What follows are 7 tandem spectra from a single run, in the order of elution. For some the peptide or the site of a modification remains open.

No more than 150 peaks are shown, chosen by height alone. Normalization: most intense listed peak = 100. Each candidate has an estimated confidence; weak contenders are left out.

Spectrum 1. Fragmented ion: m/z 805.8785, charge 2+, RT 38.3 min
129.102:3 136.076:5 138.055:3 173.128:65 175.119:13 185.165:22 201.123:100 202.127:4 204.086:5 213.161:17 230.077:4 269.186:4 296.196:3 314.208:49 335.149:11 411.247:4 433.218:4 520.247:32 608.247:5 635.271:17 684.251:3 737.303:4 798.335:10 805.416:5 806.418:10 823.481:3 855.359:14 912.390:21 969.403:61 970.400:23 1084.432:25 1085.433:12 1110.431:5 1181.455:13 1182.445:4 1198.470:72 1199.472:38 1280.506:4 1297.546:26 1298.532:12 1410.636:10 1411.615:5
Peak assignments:
* 175.119 = y1 +R
* 433.218 = y4 +NSG
* 520.247 = y5 +S
* 635.271 = y6 +D
* 798.335 = y7 +Y
* 855.359 = y8 +G
* 912.390 = y9 +G
* 969.403 = y10 +G
* 1084.432 = y11 +D
* 1198.470 = y12 +N
* 1297.546 = y13 +V
* 1410.636 = y14 +L
* 201.123 = b2 +TV
* 314.208 = b3 +L
* 1181.455 = y12-NH3
* 1280.506 = y13-NH3
* 296.196 = b3-H2O
* 173.128 = a2
* 185.165 = internal VL-CO
* 213.161 = internal VL
* 230.077 = internal ND
* 136.076 = Imm-Y
* 202.127 = b2 isotope
* 970.400 = y10 isotope
* 1085.433 = y11 isotope
* 1199.472 = y12 isotope
Match: TVLVNDGGGYDSNSGR, 0.75 or none of these, 0.25

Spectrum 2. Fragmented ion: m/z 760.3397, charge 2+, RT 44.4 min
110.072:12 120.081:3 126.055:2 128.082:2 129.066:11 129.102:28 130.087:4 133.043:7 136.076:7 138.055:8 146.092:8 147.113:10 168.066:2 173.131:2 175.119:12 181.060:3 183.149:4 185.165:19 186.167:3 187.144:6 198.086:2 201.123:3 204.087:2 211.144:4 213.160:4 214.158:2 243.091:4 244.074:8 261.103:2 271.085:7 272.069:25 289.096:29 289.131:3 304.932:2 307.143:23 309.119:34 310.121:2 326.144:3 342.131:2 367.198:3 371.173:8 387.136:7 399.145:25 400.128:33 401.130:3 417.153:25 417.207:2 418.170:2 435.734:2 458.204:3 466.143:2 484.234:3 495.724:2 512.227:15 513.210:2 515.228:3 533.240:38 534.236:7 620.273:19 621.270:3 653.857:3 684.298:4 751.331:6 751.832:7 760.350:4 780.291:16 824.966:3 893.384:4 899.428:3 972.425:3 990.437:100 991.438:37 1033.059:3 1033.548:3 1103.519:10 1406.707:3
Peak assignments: no assignments
Match: unknown

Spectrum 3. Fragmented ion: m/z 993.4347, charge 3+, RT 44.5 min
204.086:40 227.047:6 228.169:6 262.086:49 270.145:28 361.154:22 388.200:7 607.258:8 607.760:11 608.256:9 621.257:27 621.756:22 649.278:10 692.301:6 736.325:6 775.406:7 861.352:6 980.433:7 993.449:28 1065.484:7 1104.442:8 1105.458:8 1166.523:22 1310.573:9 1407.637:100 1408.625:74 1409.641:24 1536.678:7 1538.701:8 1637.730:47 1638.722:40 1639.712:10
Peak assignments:
* 736.325 = y5
* 1065.484 = y8 +SIE
* 1166.523 = y9 +T
* 1310.573 = y11 +GS
* 1407.637 = y12 +P
* 1536.678 = y13 +E
* 1637.730 = y14 +T
* 262.086 = b2 +TC[+57.0215]
* 361.154 = b3 +V
* 649.278 = b5 +KC[+57.0215]
* 861.352 = b7 +PD
* 1104.442 = b9 +EN
* 621.257 = b10 2+ +H
* 228.169 = internal VK
* 388.200 = internal C[+57.0215]VK
* 692.301 = internal PDENHV
* 621.756 = b10 2+ isotope
* 1638.722 = y14 isotope
* 1639.712 = y14 2nd isotope
Match: TC[+57.0215]VKC[+57.0215]PDENHVTEPGSTSIEQC[+57.0215]LC[+57.0215]R picked at isotope +1, 0.99
Formula: C118H193N37O45S4
Monoisotopic mass: 2976.2834 Da
Bonds covered: 13 of 24
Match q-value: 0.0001

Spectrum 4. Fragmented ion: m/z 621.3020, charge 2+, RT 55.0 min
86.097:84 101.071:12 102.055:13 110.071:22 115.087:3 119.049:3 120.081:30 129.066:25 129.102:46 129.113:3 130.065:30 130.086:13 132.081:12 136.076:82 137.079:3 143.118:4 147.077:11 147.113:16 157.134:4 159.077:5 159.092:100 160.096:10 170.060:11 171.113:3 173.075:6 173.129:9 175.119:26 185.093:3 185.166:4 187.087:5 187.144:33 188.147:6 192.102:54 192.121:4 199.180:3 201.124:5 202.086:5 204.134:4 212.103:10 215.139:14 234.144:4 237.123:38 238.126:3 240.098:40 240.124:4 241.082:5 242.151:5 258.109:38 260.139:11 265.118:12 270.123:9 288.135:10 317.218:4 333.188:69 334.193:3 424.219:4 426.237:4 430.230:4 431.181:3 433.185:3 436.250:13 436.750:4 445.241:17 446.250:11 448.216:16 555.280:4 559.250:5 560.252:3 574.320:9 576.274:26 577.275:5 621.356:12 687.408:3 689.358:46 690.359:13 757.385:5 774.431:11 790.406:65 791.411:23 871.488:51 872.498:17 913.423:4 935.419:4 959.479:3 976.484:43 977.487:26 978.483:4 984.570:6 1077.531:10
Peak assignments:
* 175.119 = y1 +R
* 333.188 = y3 +GT
* 448.216 = y4 +D
* 576.274 = y5 +Q
* 689.358 = y6 +L
* 790.406 = y7 +T
* 976.484 = y8 +W
* 1077.531 = y9 +T
* 265.118 = b2 +YT
* 559.250 = y5-NH3
* 433.185 = b3-H2O
* 237.123 = a2
* 159.077 = internal GT
* 187.144 = internal TL-CO
* 215.139 = internal TL
* 242.151 = internal LQ
* 260.139 = internal TW-CO
* 270.123 = internal TW-H2O
* 288.135 = internal TW
* 86.097 = Imm-L/I
* 101.071 = Imm-Q
* 129.113 = Imm-R
* 136.076 = Imm-Y
* 159.092 = Imm-W
* 137.079 = Imm-Y isotope
* 160.096 = Imm-W isotope
* 188.147 = internal TL-CO isotope
* 238.126 = a2 isotope
* 334.193 = y3 isotope
* 560.252 = y5-NH3 isotope
* 577.275 = y5 isotope
* 690.359 = y6 isotope
* 791.411 = y7 isotope
* 977.487 = y8 isotope
* 978.483 = y8 2nd isotope
Match: YTWTLQDGTR picked at isotope +1, 0.99
Formula: C55H81N15O18
Monoisotopic mass: 1239.5884 Da
Bonds covered: 8 of 9
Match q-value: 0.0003

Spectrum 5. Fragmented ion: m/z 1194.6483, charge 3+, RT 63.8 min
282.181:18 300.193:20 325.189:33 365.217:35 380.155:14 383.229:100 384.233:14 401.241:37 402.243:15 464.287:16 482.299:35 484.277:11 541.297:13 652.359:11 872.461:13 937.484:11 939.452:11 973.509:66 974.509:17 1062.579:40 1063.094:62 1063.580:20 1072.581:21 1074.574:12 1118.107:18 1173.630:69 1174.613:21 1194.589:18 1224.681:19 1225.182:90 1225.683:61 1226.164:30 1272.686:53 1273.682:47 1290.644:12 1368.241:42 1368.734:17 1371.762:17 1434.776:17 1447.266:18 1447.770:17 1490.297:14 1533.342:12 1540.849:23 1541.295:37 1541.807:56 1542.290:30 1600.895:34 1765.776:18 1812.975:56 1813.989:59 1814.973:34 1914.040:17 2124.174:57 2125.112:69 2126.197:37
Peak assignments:
* 872.461 = y9
* 973.509 = y10 +T
* 1072.581 = y11 +V
* 1173.630 = y12 +T
* 1272.686 = y13 +V
* 1371.762 = y14 +V
* 1600.895 = y16 +KT
* 1812.975 = y18 +PD
* 1914.040 = y19 +T
* 2124.174 = y21 +PI
* 1062.579 = y21 2+
* 1224.681 = y24 2+ +PVQ
* 1490.297 = y30 2+
* 300.193 = b3 +TVV
* 401.241 = b4 +T
* 1118.107 = y22-NH3 2+
* 282.181 = b3-H2O
* 383.229 = b4-H2O
* 482.299 = b5-H2O
* 325.189 = internal QPV
* 541.297 = internal PDKTV
* 384.233 = b4-H2O isotope
* 402.243 = b4 isotope
* 974.509 = y10 isotope
* 1225.182 = y24 2+ isotope
* 1225.683 = y24 2+ 2nd isotope
* 1273.682 = y13 isotope
* 1813.989 = y18 isotope
Match: TVVTVTSGTGTQPVQPITPDKTVVTVTGGTGTQPVR picked at isotope +2, 0.45 or TVVTVTSGTGTQPVQ[+0.9840]PITPDKTVVTVTGGTGTQPVR picked at isotope +1, 0.25 or TVVTVTSGTGTQ[+0.9840]PVQPITPDKTVVTVTGGTGTQPVR picked at isotope +1, 0.20
Either deamidation, or the instrument picked a heavier isotope.

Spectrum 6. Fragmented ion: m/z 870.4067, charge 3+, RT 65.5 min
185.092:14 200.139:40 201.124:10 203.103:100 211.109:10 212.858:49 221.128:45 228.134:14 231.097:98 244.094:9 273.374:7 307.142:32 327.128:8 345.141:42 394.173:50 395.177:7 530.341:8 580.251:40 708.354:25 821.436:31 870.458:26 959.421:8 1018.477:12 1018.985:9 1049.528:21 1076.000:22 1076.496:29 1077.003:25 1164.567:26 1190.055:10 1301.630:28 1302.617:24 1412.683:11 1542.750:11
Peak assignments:
* 307.142 = y2 +C[+57.0215]K
* 394.173 = y3 +S
* 580.251 = y4 +W
* 708.354 = y5 +K
* 821.436 = y6 +L
* 1049.528 = y8 +ID
* 1164.567 = y9 +D
* 1301.630 = y10 +H
* 1542.750 = y12 +LQ
* 1018.477 = y16 2+
* 1076.000 = y17 2+ +D
* 231.097 = b2 +TE
* 345.141 = b3 +N
* 1412.683 = y11-NH3
* 959.421 = y15-NH3 2+
* 327.128 = b3-H2O
* 203.103 = a2
* 200.139 = internal NL-CO
* 228.134 = internal NL
* 244.094 = internal EN
* 395.177 = y3 isotope
* 1018.985 = y16 2+ isotope
* 1076.496 = y17 2+ isotope
* 1077.003 = y17 2+ 2nd isotope
Match: TENLDTNDYLQHDIDLKWSC[+57.0215]K picked at isotope +1, 0.99
Formula: C112H170N30O40S
Monoisotopic mass: 2607.1911 Da
Bonds covered: 13 of 20
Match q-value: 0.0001

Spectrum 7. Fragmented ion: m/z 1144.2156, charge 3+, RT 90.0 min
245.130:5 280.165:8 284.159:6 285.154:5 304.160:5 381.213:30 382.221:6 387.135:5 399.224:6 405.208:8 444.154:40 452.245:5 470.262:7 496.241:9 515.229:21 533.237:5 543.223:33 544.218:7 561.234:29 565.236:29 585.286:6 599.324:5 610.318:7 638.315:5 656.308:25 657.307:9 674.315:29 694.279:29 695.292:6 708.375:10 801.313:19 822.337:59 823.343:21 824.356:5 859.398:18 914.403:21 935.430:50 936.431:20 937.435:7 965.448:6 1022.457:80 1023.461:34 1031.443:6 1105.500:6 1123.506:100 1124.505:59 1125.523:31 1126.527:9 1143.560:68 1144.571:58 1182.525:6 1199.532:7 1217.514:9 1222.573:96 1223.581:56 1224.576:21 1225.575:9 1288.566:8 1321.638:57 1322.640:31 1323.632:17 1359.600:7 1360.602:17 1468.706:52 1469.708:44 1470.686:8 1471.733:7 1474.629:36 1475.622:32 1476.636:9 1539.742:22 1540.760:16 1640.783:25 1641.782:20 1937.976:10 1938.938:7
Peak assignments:
* 304.160 = y2 +ER
* 405.208 = y3 +T
* 565.236 = y4 +C[+57.0215]
* 694.279 = y5 +E
* 822.337 = y6 +Q
* 935.430 = y7 +L
* 1022.457 = y8 +S
* 561.234 = b5
* 387.135 = b3-H2O
* 444.154 = b4-H2O
* 543.223 = b5-H2O
* 533.237 = a5
* 285.154 = internal QGV
* 399.224 = internal PSLT
* 470.262 = internal PSLTA
* 823.343 = y6 isotope
* 936.431 = y7 isotope
* 937.435 = y7 2nd isotope
* 1023.461 = y8 isotope
Match: EM[+15.9949]QGVFGQGDTRSGPSLTAFVLISLQEC[+57.0215]TER picked at isotope +1, 0.65 or EM[+15.9949]QGVFGQ[+0.9840]GDTRSGPSLTAFVLISLQEC[+57.0215]TER, 0.25
Either deamidation, or the instrument picked a heavier isotope.

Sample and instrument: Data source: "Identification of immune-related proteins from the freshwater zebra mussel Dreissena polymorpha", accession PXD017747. Sample origin: Dreissena polymorpha. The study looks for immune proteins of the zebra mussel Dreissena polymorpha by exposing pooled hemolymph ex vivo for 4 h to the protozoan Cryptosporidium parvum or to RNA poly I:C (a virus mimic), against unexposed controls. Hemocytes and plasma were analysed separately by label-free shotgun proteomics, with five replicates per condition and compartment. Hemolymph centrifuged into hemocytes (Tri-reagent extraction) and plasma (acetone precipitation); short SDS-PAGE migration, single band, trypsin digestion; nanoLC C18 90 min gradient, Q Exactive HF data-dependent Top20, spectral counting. Cleaved with trypsin. Data were collected on Q Exactive HF.